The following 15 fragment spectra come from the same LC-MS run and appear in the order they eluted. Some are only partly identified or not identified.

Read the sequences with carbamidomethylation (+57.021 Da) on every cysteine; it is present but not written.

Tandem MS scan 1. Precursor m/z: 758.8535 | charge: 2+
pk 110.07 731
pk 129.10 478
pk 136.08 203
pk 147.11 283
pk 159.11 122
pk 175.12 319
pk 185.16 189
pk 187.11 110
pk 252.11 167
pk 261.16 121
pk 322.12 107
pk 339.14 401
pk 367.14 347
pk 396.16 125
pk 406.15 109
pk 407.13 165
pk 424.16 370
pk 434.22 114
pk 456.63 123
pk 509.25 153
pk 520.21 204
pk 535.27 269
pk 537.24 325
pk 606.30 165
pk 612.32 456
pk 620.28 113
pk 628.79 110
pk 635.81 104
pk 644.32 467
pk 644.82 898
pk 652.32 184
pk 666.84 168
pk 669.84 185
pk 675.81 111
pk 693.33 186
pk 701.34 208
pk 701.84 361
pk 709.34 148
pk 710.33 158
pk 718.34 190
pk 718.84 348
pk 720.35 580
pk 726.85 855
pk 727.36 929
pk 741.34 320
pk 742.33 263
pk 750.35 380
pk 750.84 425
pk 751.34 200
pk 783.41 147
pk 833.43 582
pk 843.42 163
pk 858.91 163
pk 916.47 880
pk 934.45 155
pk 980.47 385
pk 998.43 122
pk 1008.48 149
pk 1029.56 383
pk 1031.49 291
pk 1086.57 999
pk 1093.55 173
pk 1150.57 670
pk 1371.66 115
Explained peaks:
- y1, 175.12
- y4, 434.22
- y5, 535.27
- y6, 606.30
- y7, 720.35
- y8, 833.43
- y9, 980.47
- y10, 1093.55
- y11, 1150.57
- y12 2+, 644.32
- y13 2+, 701.34
- b3, 367.14
- b4, 424.16
- b5, 537.24
- y9-CH4SO, 916.47
- y10-CH4SO, 1029.56
- y11-CH4SO, 1086.57
- y12-CH4SO 2+, 612.32
- y12-NH3 2+, 635.81
- b4-H2O, 406.15
- b4-NH3, 407.13
- b5-NH3, 520.21
- b6-CH4SO, 620.28
- a3, 339.14
- a4, 396.16
- a5, 509.25
- prec-CH4SO 2+, 726.85
- prec-NH3 2+, 750.35
- H immonium, 110.07
- prec-CH4SO 2+ isotope, 727.36
- prec-NH3 2+ isotope, 750.84
ID: N[+0.9840]NHGLM[+15.9949]INATGMAR
Confidence in the match: 50%
Could also be: NN[+0.9840]HGLM[+15.9949]INATGMAR (confidence 45%)

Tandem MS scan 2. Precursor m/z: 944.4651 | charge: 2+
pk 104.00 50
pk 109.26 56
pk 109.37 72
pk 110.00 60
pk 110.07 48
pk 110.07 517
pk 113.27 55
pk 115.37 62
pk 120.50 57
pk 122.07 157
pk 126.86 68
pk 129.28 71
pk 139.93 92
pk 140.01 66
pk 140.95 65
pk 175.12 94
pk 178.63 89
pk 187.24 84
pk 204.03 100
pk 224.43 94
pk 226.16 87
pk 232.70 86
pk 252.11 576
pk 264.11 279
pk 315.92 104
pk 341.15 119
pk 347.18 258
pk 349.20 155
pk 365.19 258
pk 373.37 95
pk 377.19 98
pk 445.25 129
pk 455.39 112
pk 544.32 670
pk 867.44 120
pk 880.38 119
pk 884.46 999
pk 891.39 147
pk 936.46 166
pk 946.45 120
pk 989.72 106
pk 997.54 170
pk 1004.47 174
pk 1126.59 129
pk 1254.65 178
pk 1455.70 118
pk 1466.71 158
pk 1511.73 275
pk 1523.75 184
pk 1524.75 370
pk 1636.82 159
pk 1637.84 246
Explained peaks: -
ID: no confident match

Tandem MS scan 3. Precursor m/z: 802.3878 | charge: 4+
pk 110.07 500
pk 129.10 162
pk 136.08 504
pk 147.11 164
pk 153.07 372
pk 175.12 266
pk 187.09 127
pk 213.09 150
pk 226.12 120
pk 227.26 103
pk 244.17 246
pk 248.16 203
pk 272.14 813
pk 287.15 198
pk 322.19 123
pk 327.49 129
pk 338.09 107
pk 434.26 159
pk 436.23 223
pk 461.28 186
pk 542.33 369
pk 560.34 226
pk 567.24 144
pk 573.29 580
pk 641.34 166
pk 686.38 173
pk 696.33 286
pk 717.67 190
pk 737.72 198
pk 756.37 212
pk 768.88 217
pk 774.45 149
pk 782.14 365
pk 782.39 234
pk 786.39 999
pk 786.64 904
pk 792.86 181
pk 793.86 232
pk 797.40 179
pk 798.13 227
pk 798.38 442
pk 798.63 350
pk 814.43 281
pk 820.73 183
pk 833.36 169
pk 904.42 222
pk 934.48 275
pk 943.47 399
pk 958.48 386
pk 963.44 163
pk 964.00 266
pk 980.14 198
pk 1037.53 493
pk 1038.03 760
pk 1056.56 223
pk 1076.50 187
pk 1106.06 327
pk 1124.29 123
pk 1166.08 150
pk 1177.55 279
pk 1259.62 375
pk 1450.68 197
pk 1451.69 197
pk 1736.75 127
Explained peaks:
- y1, 175.12
- y2, 322.19
- y3, 436.23
- y4, 573.29
- y4 2+, 287.15
- y5, 686.38
- y6, 814.43
- y7, 943.47
- y8, 1056.56
- y10 2+, 641.34
- y15 2+, 964.00
- y16 2+, 1037.53
- y17 2+, 1106.06
- y17 3+, 737.72
- y20 2+, 1259.62
- b2, 272.14
- b8, 833.36
- b10 2+, 567.24
- b16 2+, 963.44
- b18 3+, 717.67
- b20 3+, 798.38
- y6-NH3, 797.40
- prec-CH4SO 4+, 786.39
- prec-NH3 4+, 798.13
- int. PQ, 226.12
- H immonium, 110.07
- Y immonium, 136.08
- prec-CH4SO 4+ isotope, 786.64
- y16 2+ isotope, 1038.03
ID: RN[+0.9840]GM[+15.9949]NVGSYHFYRPQTPQLEQLHNFR
Confidence in the match: 95%
Could also be: none
PTMs: deamidation on N2 and oxidation on M4; Theoretical neutral mass: 3205.5264 Da; Matched intensity: 58%; Order not fixed by the main ion series: R1-N2, G3-V6, G7-S8, Y12-T16, P17-Q18

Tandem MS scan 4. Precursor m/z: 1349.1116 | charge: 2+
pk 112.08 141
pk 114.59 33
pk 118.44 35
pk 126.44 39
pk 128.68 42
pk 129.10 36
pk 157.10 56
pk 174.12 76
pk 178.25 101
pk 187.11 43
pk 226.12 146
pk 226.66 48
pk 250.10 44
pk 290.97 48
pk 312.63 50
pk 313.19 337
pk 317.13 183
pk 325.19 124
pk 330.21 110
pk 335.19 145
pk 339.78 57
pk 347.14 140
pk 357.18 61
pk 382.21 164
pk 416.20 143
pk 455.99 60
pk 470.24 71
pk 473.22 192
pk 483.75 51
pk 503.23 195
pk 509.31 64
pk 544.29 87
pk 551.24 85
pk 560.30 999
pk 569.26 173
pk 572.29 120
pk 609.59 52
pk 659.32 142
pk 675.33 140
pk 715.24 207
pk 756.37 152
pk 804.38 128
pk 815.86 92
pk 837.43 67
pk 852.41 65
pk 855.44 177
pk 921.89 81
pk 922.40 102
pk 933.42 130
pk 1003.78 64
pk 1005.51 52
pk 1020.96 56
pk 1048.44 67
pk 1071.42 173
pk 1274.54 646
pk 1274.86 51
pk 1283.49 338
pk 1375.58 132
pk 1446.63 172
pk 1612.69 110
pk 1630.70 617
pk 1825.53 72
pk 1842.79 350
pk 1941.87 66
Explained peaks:
- y3, 335.19
- y5, 560.30
- y6, 675.33
- y7, 804.38
- y8, 933.42
- y9, 1048.44
- y11, 1274.54
- y12, 1375.58
- y13, 1446.63
- y15, 1630.70
- y15 2+, 815.86
- y17, 1842.79
- y17 2+, 921.89
- y18, 1941.87
- b2, 157.10
- b3, 313.19
- b4, 473.22
- b5, 572.29
- b6, 659.32
- b7, 756.37
- b8, 855.44
- y15-H2O, 1612.69
- b8-H2O, 837.43
- a2, 129.10
- a5, 544.29
- int. VS, 187.11
- int. PQ, 226.12
- int. K[+27.9949]C, 317.13
- int. CVS, 347.14
- int. PSAT, 357.18
- int. VK[+27.9949]C, 416.20
- int. K[+27.9949]CVS, 503.23
- int. PDPSAT, 569.26
- int. PEDEED, 715.24
- y17 2+ isotope, 922.40
ID: GVK[+27.9949]CVSPVPDPSATPEDEEDPQSTK
Confidence in the match: 90%
Could also be: none
PTMs: formylation on K3; Theoretical neutral mass: 2696.2123 Da; Matched intensity: 74%; Order not fixed by the main ion series: G1-V2, P9-D10, P11-S12, P15-E16, P21-Q22, S23-K25

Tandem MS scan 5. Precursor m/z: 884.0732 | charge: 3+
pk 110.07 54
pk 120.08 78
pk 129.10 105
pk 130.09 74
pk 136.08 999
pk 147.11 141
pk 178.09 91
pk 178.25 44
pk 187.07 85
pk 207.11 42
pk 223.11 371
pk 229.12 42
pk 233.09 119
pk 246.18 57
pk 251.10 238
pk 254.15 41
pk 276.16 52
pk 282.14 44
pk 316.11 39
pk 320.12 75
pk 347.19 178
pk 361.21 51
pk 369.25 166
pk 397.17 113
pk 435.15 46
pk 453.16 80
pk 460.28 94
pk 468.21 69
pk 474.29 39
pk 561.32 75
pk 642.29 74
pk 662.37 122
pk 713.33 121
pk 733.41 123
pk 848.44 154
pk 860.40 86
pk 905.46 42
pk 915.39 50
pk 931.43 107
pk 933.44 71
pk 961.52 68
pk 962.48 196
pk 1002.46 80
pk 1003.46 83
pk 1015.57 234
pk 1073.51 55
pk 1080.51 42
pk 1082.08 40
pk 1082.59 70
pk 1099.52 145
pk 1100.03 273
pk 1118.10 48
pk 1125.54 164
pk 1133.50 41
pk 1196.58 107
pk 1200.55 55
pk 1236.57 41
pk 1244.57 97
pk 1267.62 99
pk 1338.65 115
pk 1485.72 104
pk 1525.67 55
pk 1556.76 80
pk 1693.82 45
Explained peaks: -
ID: unknown

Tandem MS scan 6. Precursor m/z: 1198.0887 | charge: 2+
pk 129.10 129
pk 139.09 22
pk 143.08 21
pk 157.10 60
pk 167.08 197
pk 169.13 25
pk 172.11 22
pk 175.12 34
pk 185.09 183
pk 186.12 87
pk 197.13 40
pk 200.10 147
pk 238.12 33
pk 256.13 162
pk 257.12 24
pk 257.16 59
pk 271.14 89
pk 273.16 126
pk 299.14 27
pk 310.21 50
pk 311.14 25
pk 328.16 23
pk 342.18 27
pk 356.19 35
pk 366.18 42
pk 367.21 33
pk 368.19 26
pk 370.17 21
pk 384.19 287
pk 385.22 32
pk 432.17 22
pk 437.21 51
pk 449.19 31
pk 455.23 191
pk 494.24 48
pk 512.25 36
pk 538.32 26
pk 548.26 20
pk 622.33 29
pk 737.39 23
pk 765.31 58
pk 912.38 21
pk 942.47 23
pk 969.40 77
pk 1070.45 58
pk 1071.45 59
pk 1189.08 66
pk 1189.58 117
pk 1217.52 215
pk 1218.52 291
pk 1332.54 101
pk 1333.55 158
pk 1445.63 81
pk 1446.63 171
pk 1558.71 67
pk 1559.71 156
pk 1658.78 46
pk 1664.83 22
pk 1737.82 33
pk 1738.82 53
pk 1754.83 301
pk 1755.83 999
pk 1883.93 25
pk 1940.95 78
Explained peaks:
- y1, 175.12
- y3, 449.19
- y4, 548.26
- y6, 765.31
- y7, 912.38
- y8, 969.40
- y9, 1070.45
- y10, 1217.52
- y11, 1332.54
- y12, 1445.63
- y13, 1558.71
- y15, 1754.83
- b3, 257.12
- y3-NH3, 432.17
- y15-NH3, 1737.82
- prec-H2O 2+, 1189.08
- int. AGK, 257.16
- int. AAQ, 271.14
- int. PVL, 310.21
- int. AQAG, 328.16
- int. AAQA, 342.18
- int. QAGK, 385.22
- int. PVLLD, 538.32
- y9 isotope, 1071.45
- prec-H2O 2+ isotope, 1189.58
- y10 isotope, 1218.52
- y11 isotope, 1333.55
- y15-NH3 isotope, 1738.82
ID: [+43.0058]-AAAQAGKPVLLDFTGFGCVNCR
Confidence in the match: 40%
Could also be: AAAQAGK[+43.0058]PVLLDFTGFGCVNCR (confidence 40%)

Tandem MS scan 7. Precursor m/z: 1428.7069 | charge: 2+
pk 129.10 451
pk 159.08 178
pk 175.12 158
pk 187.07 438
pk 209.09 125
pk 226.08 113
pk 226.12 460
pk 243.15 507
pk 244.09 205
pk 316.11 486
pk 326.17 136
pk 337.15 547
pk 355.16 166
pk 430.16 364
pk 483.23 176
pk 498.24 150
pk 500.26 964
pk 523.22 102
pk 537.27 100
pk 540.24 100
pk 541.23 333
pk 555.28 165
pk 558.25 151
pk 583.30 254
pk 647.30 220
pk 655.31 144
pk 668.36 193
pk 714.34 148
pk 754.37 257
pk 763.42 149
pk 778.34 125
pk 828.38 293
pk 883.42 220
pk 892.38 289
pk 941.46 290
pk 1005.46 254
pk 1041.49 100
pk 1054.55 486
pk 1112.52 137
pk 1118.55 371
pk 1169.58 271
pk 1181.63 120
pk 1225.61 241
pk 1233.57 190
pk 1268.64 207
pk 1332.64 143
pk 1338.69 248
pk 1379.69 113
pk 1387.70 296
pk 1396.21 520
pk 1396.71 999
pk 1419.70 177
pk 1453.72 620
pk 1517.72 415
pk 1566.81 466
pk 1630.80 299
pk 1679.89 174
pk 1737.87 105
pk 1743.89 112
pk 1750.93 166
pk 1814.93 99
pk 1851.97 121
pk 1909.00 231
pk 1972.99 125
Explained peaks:
- y1, 175.12
- y4, 500.26
- y5, 647.30
- y6, 778.34
- y7, 892.38
- y8, 1005.46
- y9, 1118.55
- y10, 1233.57
- y11, 1332.64
- y13, 1517.72
- y14, 1630.80
- y15, 1743.89
- y16, 1814.93
- y18, 1972.99
- b2, 187.07
- b3, 316.11
- b4, 430.16
- b5, 558.25
- b6, 655.31
- b7, 754.37
- b8, 883.42
- b10, 1041.49
- b11, 1112.52
- b12, 1225.61
- b13, 1338.69
- b17, 1737.87
- y4-NH3, 483.23
- y5-CH4SO, 583.30
- y6-CH4SO, 714.34
- y7-CH4SO, 828.38
- y8-CH4SO, 941.46
- y9-CH4SO, 1054.55
- y11-CH4SO, 1268.64
- y12-CH4SO, 1396.71
- y13-CH4SO, 1453.72
- y14-CH4SO, 1566.81
- y15-CH4SO, 1679.89
- y16-CH4SO, 1750.93
- y18-CH4SO, 1909.00
- b5-H2O, 540.24
- b5-NH3, 541.23
- b22-H2O 2+, 1169.58
- a2, 159.08
- prec-CH4SO 2+, 1396.21
- prec-NH3 2+, 1419.70
- int. EN-H2O, 226.08
- int. NK, 243.15
- int. EN, 244.09
- int. PVE, 326.17
- int. PVEGTA, 555.28
ID: DAENKPVEGTAILGQVDILNMM[+15.9949]PNNR isolated at M+1
Confidence in the match: 90%
Could also be: DAENKPVEGTAILGQVDILNM[+15.9949]MPNNR isolated at M+1 (confidence 5%)
PTMs: oxidation on M22; Theoretical neutral mass: 2854.3953 Da; Matched intensity: 82%; Order not fixed by the main ion series: D1-A2, G9-T10, G14-Q15, P23-N25

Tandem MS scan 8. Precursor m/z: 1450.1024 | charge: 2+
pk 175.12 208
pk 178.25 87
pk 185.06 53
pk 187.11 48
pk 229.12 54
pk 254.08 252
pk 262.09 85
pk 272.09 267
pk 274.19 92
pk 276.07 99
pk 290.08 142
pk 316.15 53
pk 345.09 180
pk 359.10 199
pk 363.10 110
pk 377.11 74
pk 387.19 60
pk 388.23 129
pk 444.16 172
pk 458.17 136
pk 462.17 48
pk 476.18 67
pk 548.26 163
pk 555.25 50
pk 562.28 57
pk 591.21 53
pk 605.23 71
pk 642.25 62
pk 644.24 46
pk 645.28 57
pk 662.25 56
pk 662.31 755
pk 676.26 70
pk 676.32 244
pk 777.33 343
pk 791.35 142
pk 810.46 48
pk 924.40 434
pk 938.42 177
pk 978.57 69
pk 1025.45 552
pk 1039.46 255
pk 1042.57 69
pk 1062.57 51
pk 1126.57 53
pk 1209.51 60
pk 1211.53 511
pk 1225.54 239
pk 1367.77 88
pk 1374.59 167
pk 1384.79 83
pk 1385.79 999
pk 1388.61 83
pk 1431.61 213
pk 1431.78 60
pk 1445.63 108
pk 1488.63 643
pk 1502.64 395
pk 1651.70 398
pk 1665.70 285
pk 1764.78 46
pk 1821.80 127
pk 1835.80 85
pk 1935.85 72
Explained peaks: -
ID: no peptide assigned

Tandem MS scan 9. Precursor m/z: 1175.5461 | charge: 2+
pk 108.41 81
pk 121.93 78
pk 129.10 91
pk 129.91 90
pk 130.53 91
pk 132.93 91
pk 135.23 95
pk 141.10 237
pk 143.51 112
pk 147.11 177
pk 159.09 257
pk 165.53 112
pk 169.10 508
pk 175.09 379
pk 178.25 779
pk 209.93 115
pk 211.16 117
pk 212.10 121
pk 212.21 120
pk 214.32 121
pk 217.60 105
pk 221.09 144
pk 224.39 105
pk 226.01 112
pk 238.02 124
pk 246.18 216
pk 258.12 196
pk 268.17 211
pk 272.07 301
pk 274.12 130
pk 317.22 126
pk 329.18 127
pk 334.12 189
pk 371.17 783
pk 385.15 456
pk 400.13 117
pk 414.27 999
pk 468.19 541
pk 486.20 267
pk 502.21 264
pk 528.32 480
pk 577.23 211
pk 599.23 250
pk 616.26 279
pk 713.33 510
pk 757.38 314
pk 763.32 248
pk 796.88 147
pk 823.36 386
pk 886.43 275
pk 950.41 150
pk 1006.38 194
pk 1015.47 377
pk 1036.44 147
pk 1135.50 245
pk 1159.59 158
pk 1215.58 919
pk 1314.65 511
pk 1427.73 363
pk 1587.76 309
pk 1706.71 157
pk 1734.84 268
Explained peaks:
- y1, 147.11
- y2, 246.18
- y3, 317.22
- y4, 414.27
- y5, 528.32
- y7, 757.38
- y8, 886.43
- y9, 1015.47
- y11, 1215.58
- y12, 1314.65
- y13, 1427.73
- y14, 1587.76
- y15, 1734.84
- b2, 169.10
- b3, 371.17
- b4, 502.21
- b5, 616.26
- b6, 763.32
- b8, 1036.44
- b9, 1135.50
- y1-H2O, 129.10
- b5-NH3, 599.23
- a2, 141.10
- int. NP, 212.10
- int. PAV, 268.17
- int. AW[+15.9949], 274.12
- int. W[+15.9949]M, 334.12
- W immonium, 159.09
ID: PAW[+15.9949]MNFCIVSLEENDNPAVK
Confidence in the match: 95%
Could also be: none
PTMs: oxidation on W3; Theoretical neutral mass: 2349.0770 Da; Matched intensity: 57%; Order not fixed by the main ion series: P1-A2, S10-L11, N14-D15

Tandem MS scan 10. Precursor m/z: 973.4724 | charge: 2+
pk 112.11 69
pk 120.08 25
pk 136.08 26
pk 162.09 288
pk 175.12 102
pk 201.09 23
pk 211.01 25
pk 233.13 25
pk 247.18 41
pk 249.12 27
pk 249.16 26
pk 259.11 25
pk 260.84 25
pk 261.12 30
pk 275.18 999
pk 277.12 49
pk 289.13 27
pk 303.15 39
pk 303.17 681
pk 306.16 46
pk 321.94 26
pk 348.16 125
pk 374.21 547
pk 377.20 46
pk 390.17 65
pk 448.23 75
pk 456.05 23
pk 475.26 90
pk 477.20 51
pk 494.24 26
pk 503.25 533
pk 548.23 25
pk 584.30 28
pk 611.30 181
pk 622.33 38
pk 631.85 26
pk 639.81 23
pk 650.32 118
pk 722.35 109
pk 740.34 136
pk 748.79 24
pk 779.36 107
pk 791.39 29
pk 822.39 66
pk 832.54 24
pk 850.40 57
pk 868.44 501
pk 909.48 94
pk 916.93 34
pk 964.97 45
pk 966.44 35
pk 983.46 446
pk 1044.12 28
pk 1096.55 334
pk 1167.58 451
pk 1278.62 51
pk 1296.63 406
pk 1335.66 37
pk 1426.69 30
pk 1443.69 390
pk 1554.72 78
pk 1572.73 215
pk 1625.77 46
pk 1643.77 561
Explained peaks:
- y1, 175.12
- y2, 306.16
- y3, 377.20
- y4, 448.23
- y5, 611.30
- y6, 740.34
- y7, 868.44
- y8, 983.46
- y9, 1096.55
- y10, 1167.58
- y10 2+, 584.30
- y11, 1296.63
- y12, 1443.69
- y12 2+, 722.35
- y13, 1572.73
- y14, 1643.77
- y14 2+, 822.39
- b2, 303.17
- b3, 374.21
- b4, 503.25
- b5, 650.32
- b6, 779.36
- b7, 850.40
- b11, 1335.66
- y2-NH3, 289.13
- y8-NH3, 966.44
- y11-H2O, 1278.62
- y11-H2O 2+, 639.81
- y13-H2O, 1554.72
- y14-H2O, 1625.77
- a1, 112.11
- a2, 275.18
- a4, 475.26
- a5, 622.33
- prec-NH3 2+, 964.97
- int. AE, 201.09
- int. EF-CO, 249.12
- int. EF-H2O, 259.11
- int. EF, 277.12
- int. AEF, 348.16
- int. AEFE, 477.20
- F immonium, 120.08
- Y immonium, 136.08
ID: [+26.0157]-IYAEFEALDKEYAAMR
Confidence in the match: 80%
Could also be: none

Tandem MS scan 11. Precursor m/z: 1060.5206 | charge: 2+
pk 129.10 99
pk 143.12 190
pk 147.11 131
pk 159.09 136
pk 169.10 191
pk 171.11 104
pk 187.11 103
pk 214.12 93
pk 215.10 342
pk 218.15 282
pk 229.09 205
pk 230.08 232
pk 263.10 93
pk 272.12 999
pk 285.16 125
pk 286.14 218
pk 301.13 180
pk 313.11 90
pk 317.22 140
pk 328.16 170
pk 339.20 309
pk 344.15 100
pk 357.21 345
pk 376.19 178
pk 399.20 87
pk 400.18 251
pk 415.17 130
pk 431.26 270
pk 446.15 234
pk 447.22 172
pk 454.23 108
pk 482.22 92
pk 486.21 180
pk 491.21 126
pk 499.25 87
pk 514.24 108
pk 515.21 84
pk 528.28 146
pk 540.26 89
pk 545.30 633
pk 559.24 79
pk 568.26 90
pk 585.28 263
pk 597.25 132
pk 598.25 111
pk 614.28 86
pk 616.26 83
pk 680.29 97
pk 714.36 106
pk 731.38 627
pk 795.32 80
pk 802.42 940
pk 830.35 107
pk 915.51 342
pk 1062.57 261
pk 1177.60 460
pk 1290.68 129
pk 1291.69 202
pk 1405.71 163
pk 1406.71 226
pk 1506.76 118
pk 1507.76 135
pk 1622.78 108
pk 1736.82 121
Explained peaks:
- y1, 147.11
- y2, 218.15
- y3, 317.22
- y4, 431.26
- y5, 545.30
- y6, 731.38
- y7, 802.42
- y8, 915.51
- y9, 1062.57
- y10, 1177.60
- y11, 1290.68
- y12, 1405.71
- y13, 1506.76
- b2, 215.10
- b3, 272.12
- b5, 499.25
- b6, 614.28
- b8, 830.35
- y1-H2O, 129.10
- y5-NH3, 528.28
- y6-NH3, 714.36
- b5-NH3, 482.22
- b6-NH3, 597.25
- a2, 187.11
- int. GL-CO, 143.12
- int. GL, 171.11
- int. NV, 214.12
- int. NN, 229.09
- int. ND, 230.08
- int. DF, 263.10
- int. GLN, 285.16
- int. N[+0.9840]GL, 286.14
- int. WN, 301.13
- int. NNV, 328.16
- int. DID, 344.15
- int. IDF, 376.19
- int. NNVA, 399.20
- int. N[+0.9840]GLN, 400.18
- int. WNN, 415.17
- int. NDTD, 446.15
- int. DFIA, 447.22
- int. AWNN, 486.21
- int. DIDF, 491.21
- int. WNNV, 514.24
- W immonium, 159.09
- y11 isotope, 1291.69
- y12 isotope, 1406.71
- y13 isotope, 1507.76
ID: VN[+0.9840]GLNDTDIDFIAWNNVAK
Confidence in the match: 95%
Could also be: none
PTMs: deamidation on N2; Theoretical neutral mass: 2119.0222 Da; Matched intensity: 83%; Order not fixed by the main ion series: V1-N2, L4-N5

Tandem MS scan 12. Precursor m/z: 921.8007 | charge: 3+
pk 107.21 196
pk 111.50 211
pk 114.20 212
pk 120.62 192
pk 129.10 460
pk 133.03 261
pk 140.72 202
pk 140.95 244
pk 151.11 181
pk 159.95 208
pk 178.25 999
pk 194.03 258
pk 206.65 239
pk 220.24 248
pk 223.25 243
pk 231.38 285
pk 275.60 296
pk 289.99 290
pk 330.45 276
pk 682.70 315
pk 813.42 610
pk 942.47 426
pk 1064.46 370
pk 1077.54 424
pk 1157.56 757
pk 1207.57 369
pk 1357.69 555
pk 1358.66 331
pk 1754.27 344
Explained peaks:
- y7, 813.42
- y8, 942.47
- y10, 1157.56
- y12, 1357.69
- b8, 1077.54
ID: KIEELYWDEVVSLNTEAAYLGYR isolated at M+2
Confidence in the match: 60%
Could also be: none

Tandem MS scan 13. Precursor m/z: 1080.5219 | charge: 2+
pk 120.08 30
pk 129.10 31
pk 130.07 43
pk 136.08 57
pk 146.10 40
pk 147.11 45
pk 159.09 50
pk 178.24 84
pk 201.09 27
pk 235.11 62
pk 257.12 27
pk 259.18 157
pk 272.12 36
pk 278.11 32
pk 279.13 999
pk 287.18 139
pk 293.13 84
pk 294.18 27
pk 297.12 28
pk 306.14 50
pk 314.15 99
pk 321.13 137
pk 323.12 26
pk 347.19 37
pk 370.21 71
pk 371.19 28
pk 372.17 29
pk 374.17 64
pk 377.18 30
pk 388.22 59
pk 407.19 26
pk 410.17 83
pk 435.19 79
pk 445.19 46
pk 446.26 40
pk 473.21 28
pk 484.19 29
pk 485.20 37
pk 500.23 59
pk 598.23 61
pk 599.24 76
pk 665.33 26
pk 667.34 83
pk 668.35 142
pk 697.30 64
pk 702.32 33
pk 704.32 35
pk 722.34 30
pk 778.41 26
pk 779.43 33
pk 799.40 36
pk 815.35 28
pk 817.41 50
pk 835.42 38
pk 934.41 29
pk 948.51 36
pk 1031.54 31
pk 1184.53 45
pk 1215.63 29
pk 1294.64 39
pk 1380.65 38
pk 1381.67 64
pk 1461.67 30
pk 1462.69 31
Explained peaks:
- y2, 279.13
- y3, 410.17
- b2, 235.11
- b3, 306.14
- b4, 435.19
- b7, 722.34
- b8, 835.42
- b9, 948.51
- b7-H2O, 704.32
- b8-H2O, 817.41
- b10-H2O, 1031.54
- a4, 407.19
- int. AAE, 272.12
- int. GQQ, 314.15
- int. AAEV, 371.19
- int. WGQ, 372.17
- int. GQQM, 445.19
- int. TWGQ, 473.21
- int. WGQQ, 500.23
- Y immonium, 136.08
- W immonium, 159.09
ID: YAAEVSTLLTTTWGQQMPY
Confidence in the match: 90%
Could also be: none
PTMs: none; Theoretical neutral mass: 2159.0245 Da; Matched intensity: 47%; Order not fixed by the main ion series: Y1-A2, V5-T7, T10-Q16, P18-Y19

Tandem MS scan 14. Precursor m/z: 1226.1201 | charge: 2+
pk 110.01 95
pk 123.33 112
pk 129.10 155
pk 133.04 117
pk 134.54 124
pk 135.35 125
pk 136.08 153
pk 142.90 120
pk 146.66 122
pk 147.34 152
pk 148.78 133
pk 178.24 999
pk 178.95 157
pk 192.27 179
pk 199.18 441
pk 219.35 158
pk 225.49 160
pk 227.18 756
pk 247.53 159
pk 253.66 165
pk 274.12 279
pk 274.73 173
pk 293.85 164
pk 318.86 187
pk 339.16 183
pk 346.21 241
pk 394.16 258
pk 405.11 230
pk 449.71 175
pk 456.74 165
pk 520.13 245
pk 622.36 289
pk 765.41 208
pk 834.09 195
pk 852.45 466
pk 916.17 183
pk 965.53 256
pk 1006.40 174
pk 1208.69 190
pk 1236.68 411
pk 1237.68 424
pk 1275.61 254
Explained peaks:
- y3, 346.21
- y5, 622.36
- y6, 765.41
- y7, 852.45
- y8, 965.53
- y11, 1236.68
- b2, 227.18
- y1-H2O, 129.10
- a2, 199.18
- int. SE[+14.0157]Y, 394.16
- int. CED, 405.11
- int. CEDD, 520.13
- C(cam) immonium, 133.04
- Y immonium, 136.08
- y11 isotope, 1237.68
ID: ILLCEDDENLGTLLSE[+14.0157]YLQAK
Confidence in the match: 40%
Could also be: none

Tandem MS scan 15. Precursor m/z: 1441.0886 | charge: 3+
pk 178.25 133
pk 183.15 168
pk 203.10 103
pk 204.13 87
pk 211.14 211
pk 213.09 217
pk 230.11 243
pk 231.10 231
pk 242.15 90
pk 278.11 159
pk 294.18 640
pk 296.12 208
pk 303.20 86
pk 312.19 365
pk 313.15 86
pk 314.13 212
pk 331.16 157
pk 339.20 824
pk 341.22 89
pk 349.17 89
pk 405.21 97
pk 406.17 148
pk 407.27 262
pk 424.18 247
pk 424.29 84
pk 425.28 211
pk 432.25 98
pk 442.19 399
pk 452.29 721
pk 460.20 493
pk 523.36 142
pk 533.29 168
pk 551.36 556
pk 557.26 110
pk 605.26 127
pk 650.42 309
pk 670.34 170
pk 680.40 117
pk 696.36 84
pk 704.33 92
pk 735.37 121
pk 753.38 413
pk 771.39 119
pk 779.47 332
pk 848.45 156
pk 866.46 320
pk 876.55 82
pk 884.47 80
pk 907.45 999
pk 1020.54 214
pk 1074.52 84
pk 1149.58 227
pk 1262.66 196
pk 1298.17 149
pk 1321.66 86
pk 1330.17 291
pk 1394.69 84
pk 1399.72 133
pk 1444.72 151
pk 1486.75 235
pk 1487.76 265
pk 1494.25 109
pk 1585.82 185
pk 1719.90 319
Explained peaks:
- y2, 204.13
- y3, 303.20
- y4, 432.25
- y5, 533.29
- y6, 696.36
- y8, 907.45
- y9, 1020.54
- y10, 1149.58
- y11, 1262.66
- y12, 1399.72
- y13, 1486.75
- y14, 1585.82
- y25 2+, 1330.17
- y26 2+, 1394.69
- b2, 231.10
- b4, 460.20
- b5, 557.26
- b6, 670.34
- b7, 771.39
- b8, 884.47
- y13-NH3 2+, 735.37
- y25-CH4SO 2+, 1298.17
- y25-NH3 2+, 1321.66
- b2-H2O, 213.09
- b3-H2O, 314.13
- b4-H2O, 442.19
- b7-H2O, 753.38
- b8-H2O, 866.46
- a2, 203.10
- int. PL-CO, 183.15
- int. PL, 211.14
- int. TQ, 230.11
- int. LQ, 242.15
- int. NY, 278.11
- int. PLT-H2O, 294.18
- int. PLT, 312.19
- int. TTQ-H2O, 313.15
- int. TTQ, 331.16
- int. QPL, 339.20
- int. QLV, 341.22
- int. PLTL, 425.28
- int. LPLQ, 452.29
- int. PLQLV, 551.36
- int. PNYTE, 605.26
- int. PLQLVV, 650.42
- int. PNYTEV, 704.33
- y13 isotope, 1487.76
ID: [+42.0106]-STTQPLTLPLQLVVEPAAGTTM[+15.9949]SELVVSHIELPNYTEVGK
Confidence in the match: 85%
Could also be: none
PTMs: acetylation on the N-terminus and oxidation on M22; Theoretical neutral mass: 4320.2451 Da; Matched intensity: 81%; Order not fixed by the main ion series: S1-T2, T3-Q4, P9-V14, P16-V26, P33-N34, G39-K40

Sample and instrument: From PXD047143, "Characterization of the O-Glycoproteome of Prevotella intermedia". The specimen is from Prevotella intermedia ATCC 25611 = DSM 20706. Sample details: strain: ATCC 25611. Protease: trypsin. Mass spectrometer: Orbitrap Fusion Lumos.